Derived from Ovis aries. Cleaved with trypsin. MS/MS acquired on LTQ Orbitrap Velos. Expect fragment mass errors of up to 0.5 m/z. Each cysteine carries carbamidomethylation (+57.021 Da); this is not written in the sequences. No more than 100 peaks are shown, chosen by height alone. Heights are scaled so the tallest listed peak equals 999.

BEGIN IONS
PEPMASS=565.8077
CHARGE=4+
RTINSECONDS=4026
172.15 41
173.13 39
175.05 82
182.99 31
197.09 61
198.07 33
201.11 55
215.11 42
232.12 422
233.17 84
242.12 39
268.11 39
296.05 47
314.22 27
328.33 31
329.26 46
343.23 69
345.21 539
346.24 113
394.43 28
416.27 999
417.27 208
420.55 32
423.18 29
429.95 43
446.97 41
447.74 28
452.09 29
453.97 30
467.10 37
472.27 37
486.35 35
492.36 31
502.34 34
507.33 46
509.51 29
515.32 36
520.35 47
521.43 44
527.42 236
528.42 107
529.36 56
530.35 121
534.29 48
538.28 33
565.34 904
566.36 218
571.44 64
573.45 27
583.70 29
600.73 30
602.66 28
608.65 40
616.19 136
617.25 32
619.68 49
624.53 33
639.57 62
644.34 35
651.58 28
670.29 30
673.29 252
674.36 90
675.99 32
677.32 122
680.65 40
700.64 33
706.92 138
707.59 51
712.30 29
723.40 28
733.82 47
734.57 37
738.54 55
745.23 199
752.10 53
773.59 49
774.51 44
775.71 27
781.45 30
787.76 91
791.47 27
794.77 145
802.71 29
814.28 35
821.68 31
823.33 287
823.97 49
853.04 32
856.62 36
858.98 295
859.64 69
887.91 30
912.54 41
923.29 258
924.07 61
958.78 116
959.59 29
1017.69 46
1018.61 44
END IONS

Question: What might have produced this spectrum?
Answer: AAVTGFWGKVKVDEVGAEALGR, very high, 99%

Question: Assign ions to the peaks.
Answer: y1 175.05, y2 232.12, y3 345.21, y4 416.27, y6 616.19, y7 673.29, y20^3 706.92, b3 242.12, b4 343.23, b14^2 745.23, b15^2 794.77, b16^2 823.33, b18^2 923.29, b19^2 958.78, b20^3 677.32, y4 isotope 417.27, y6 isotope 617.25, y7 isotope 674.36

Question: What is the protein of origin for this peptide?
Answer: Hemoglobin subunit beta (HBB, P02075), residues 8 to 29 (not unique: other genes encoding it, 3).

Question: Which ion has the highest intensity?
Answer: At m/z 416.27: y4, corresponding to the last 4 residues (ALGR), charge 1+.